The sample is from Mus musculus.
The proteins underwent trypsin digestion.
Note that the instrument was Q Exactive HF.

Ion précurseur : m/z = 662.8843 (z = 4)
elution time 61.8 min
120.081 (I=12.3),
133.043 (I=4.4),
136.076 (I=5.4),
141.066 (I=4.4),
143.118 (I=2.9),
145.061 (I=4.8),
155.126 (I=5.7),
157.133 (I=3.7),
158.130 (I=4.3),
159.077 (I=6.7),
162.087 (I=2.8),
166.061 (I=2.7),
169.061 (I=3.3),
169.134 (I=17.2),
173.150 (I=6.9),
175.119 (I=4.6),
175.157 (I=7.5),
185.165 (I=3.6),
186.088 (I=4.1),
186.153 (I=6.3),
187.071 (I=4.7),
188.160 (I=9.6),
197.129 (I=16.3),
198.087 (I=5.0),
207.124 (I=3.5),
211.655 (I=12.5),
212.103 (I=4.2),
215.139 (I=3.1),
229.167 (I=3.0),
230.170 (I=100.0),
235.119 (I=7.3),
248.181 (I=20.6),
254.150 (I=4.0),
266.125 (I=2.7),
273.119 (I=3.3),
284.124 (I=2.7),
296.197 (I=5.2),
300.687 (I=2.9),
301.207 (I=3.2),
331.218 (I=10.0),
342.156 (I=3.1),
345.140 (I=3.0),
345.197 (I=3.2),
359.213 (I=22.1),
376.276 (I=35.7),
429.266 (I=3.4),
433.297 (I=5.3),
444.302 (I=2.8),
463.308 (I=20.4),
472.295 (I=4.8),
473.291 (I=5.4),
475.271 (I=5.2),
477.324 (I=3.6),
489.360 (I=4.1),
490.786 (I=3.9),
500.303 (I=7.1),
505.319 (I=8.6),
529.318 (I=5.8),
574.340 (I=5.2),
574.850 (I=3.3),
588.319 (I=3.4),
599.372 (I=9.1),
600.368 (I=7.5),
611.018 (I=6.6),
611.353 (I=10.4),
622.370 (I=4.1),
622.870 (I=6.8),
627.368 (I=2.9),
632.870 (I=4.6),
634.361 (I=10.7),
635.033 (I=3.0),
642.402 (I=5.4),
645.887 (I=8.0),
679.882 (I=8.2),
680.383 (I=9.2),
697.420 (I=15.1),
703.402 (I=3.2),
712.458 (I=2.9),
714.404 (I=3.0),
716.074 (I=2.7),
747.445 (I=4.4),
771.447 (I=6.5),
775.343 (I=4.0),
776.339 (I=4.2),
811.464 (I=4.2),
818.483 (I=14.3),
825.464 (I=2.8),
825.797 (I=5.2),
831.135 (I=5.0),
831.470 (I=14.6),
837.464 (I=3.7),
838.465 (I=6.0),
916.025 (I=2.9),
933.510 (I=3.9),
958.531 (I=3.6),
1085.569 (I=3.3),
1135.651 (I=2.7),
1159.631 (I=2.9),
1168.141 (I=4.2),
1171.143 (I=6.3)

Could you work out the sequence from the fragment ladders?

The precursor, m/z 662.8843 with charge state 4+, has neutral mass 2647.508 Da.

Reading from the C-terminal end, the y series starts at water plus a proton (19.018):
y1 376.276: +357.258 = K(+229.16)
y2 505.319: +129.043 = E
y3 634.361: +129.042 = E
y4 747.445: +113.084 = L/I
y5 818.483: +71.038 = A
y6 933.510: +115.027 = D
From the final y ion to the whole peptide (MH+): 1715.01 = a stretch that the mass alone does not identify

The b series goes from the N-terminus, and its starting value is a proton (1.007):
b1 359.213: +358.206 = E with the terminal +229.16
b2 472.295: +113.082 = L/I
b3 529.318: +57.023 = G
b4 642.402: +113.084 = L/I
b5 771.447: +129.045 = E

Across the two ladders, b 771.447 to the complement of y 933.510: 944.57 = a stretch that the mass alone does not identify

Combined: (+229.16)-ELGLE[944.57]DALEEK(+229.16). These steps give only the mass of each gap. Read L as L or I.

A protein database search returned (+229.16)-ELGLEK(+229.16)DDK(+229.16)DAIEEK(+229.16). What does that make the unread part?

K(+229.16)DDK(+229.16) accounts for the 944.57 gap (calc. 944.570).
Calculated mass 2647.509 Da; observed 2647.508 Da.

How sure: 0.99
Identified fragments: {"230.170": "whole tag", "331.218": "a1", "359.213": "b1", "376.276": "y1", "444.302": "a2", "472.295": "b2", "505.319": "y2", "529.318": "b3", "588.319": "int(K(+229.16)DD)", "611.018": "b10^3+", "611.353": "b10^3+ isotope", "622.370": "b7^2+", "634.361": "y3", "642.402": "b4", "645.887": "y7^2+", "679.882": "b8^2+", "680.383": "b8^2+ isotope", "703.402": "y8^2+", "747.445": "y4", "771.447": "b5", "818.483": "y5", "916.025": "b10^2+", "933.510": "y6"}